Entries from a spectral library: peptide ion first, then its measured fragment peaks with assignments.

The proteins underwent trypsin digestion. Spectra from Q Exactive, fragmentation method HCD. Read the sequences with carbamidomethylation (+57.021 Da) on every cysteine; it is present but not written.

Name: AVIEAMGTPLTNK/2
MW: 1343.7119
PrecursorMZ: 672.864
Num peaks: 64
102.055 39 immonium E
104.053 50 immonium M
129.102 222 y(1)-18
130.086 47 y(1)-17
143.118 850 a(2)
147.113 108 y(1)
159.091 56
171.113 999 b(2)
183.149 83 internal-PL-28
185.165 91 internal-VI-28
197.128 42 internal-LT-18
201.087 124 internal-EA
211.144 107 internal-PL
213.160 71 internal-VI
215.139 395 internal-LT
216.097 35 internal-TN
226.118 67
239.175 144
242.149 39
243.133 663 internal-IE
244.126 38 y(2)-17
261.155 249 y(2)
266.186 42 b(3)-18
272.124 66
284.196 325 b(3)
294.181 90 internal-TPL-18
300.155 74
312.191 128 internal-TPL
314.117 52
314.170 429 internal-IEA
327.166 41
342.202 41 internal-VIE
343.197 41
344.192 41 y(3)-18
345.176 50 y(3)-17
362.203 370 y(3)
369.213 49 internal-GTPL
370.195 44
371.192 163
385.207 77
385.243 52 a(4)
403.164 39
413.239 186 b(4)
426.233 93 internal-PLTN
427.217 66
439.254 40
456.281 58 a(5)
472.185 55
475.287 46 y(4)
484.276 116 b(5)
502.232 42
554.328 99 y(5)-18
555.311 135 y(5)-17
572.339 959 y(5)
654.328 42 b(7)-18
712.398 129 y(7)-18
730.408 532 y(7)
843.439 70 y(8)-18
861.448 447 y(8)
914.472 58 y(9)-18
932.485 577 y(9)
1043.518 111 y(10)-18
1061.528 351 y(10)
1174.612 109 y(11)
Confidence: 99%

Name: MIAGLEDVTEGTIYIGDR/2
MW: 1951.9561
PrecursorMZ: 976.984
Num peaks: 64
136.076 273 immonium Y
143.118 78 internal-GL-28
156.077 206
171.113 141 internal-GL
172.115 237
175.119 435 y(1)
181.097 79
197.128 76
199.107 81
201.123 118 internal-VT
214.118 134
217.137 812 a(2)
221.128 266
235.118 289
242.150 284 internal-IAG
245.131 368 b(2)
249.123 181
253.129 416
280.165 90
300.155 84 internal-GLE
306.144 276
313.195 96
316.169 125 b(3)
345.195 120 a(4)
347.167 393 y(3)
371.192 118 internal-AGLE
373.190 313 b(4)
415.181 85 internal-GLED
458.279 142
460.250 134 y(4)
460.277 85
485.282 148
486.221 139
574.324 79
623.314 308 y(5)
689.347 180
736.399 95 y(6)
788.413 77
837.449 112 y(7)
888.469 109
894.467 599 y(8)
990.511 234
999.554 90
1001.551 103
1003.485 76
1023.510 390 y(9)
1098.619 86
1103.596 101
1124.557 999 y(10)
1186.519 81
1223.626 369 y(11)
1338.653 575 y(12)
1374.756 134
1449.680 116 y(13)-18
1467.695 670 y(13)
1482.679 94
1483.678 166
1509.759 89
1537.749 129
1580.781 126 y(14)
1637.798 277 y(15)
1672.815 191
1700.810 175
1708.836 318 y(16)
Confidence: 99%